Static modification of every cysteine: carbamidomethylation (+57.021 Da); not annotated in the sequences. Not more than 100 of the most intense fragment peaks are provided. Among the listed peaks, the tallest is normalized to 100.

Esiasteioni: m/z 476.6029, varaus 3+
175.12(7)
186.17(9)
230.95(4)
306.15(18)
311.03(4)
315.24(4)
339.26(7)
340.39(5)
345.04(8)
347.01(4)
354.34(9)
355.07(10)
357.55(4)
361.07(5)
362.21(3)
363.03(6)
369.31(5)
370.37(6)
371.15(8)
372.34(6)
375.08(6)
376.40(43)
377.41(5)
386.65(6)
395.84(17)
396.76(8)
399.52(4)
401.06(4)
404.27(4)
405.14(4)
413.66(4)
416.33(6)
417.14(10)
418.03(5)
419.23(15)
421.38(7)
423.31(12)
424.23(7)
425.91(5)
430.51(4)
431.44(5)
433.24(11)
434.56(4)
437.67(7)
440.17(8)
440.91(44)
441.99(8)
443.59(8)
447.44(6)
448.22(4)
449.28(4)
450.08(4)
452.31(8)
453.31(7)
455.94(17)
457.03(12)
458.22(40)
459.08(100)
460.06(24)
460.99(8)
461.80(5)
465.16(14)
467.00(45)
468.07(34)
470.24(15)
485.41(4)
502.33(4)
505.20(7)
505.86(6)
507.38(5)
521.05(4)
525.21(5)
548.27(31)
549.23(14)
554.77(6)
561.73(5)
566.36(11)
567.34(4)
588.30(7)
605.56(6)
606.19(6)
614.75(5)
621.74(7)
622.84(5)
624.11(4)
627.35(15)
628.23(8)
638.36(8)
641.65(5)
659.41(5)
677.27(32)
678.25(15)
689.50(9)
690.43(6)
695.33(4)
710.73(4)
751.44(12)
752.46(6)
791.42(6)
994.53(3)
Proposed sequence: GKPLELLEELMR
Conf.: 99%
PTMs: none
Calculated mass: 1426.7854 Da
Precursor mass error: +1.0 ppm
Intensity explained: 29%
Order not shown by the fragments: G1-K2, P3-E5
Fragment ions: y1 (175.12), b2 (186.17), y2 (306.15), b7++ (376.40), y6++ (395.84), y3 (419.23), b8++ (440.91), y7++ (452.31), b5 (525.21), y4 (548.27), y4 isotope (549.23), b11++ (627.35), b6 (638.36), y5 (677.27), y5 isotope (678.25), b7 (751.44), b7 isotope (752.46)

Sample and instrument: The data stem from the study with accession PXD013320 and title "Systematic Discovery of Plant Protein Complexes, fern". Organism(s): Ceratopteris richardii. Experimental condition: run type: fraction series; material: frond extract; extract: native extract, size exclusion chromatography. The peptides come from proteins digested with trypsin. The instrument was Orbitrap Fusion. Fragment tolerance: 0.5 m/z.